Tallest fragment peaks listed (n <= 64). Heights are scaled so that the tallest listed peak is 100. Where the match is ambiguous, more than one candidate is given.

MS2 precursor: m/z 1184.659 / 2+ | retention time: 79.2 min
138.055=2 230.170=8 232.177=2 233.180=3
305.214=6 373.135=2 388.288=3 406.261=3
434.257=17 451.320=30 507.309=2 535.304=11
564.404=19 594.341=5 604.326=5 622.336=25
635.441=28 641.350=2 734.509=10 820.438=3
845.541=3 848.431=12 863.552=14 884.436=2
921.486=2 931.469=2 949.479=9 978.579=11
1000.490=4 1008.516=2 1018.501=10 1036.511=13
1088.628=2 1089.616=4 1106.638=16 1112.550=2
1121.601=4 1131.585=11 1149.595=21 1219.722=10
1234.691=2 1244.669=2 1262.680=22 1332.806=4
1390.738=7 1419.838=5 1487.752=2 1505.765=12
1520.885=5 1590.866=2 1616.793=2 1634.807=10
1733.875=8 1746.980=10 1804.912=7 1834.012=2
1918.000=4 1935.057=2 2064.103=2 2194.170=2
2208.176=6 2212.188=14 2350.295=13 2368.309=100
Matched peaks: 451.320 [y1 +K[+304.2071]] | 564.404 [y2 +L] | 635.441 [y3 +A] | 734.509 [y4 +V] | 863.552 [y5 +E] | 978.579 [y6 +D] | 1106.638 [y7 +Q] | 1219.722 [y8 +I] | 1332.806 [y9 +L] | 1419.838 [y10 +S] | 1520.885 [y11 +T] | 1746.980 [y13 +PE] | 1834.012 [y14 +S] | 1935.057 [y15 +T] | 434.257 [b1 +[+304.2071]-E] | 535.304 [b2 +T] | 622.336 [b3 +S] | 848.431 [b5 +PE] | 949.479 [b6 +T] | 1036.511 [b7 +S] | 1149.595 [b8 +L] | 1262.680 [b9 +I] | 1390.738 [b10 +Q] | 1505.765 [b11 +D] | 1634.807 [b12 +E] | 1733.875 [b13 +V] | 1804.912 [b14 +A] | 1918.000 [b15 +L] | 845.541 [y5-H2O] | 1088.628 [y7-H2O] | 1089.616 [y7-NH3] | 604.326 [b3-H2O] | 931.469 [b6-H2O] | 1018.501 [b7-H2O] | 1131.585 [b8-H2O] | 1244.669 [b9-H2O] | 1487.752 [b11-H2O] | 1616.793 [b12-H2O] | 406.261 [a1] | 507.309 [a2] | 594.341 [a3] | 820.438 [a5] | 921.486 [a6] | 1008.516 [a7] | 1121.601 [a8] | 1234.691 [a9] | 2368.309 [precursor] | 373.135 [int QDE] | 641.350 [int PETSLI] | 305.214 [tag ion]
Candidate peptides:
1. [+304.2071]-ETSPETSLIQDEVALK[+304.2071] [confident]
Modified residues: a TMTpro tag on the N-terminus and a TMTpro tag on K16; Formula: C91[13C]14H176N20[15N]4O36; Theoretical neutral mass: 2367.3030 Da; Intensity explained: 89%; Protein match: Microtubule-associated protein 2 (Map2, P15146); Precursor neutral mass: 2367.303 Da; Residues whose order the peaks leave open: P4-E5

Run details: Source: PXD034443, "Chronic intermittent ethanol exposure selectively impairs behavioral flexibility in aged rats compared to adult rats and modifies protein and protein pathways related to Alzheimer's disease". The biological material was derived from Rattus norvegicus. Recorded for this sample: material: hippocampus; time: young adult (8 weeks old at start); tmt mix: ethanol gavage and water gavage rats; fraction: 15. Protease used: trypsin. The mass spectrometer was Q Exactive HF.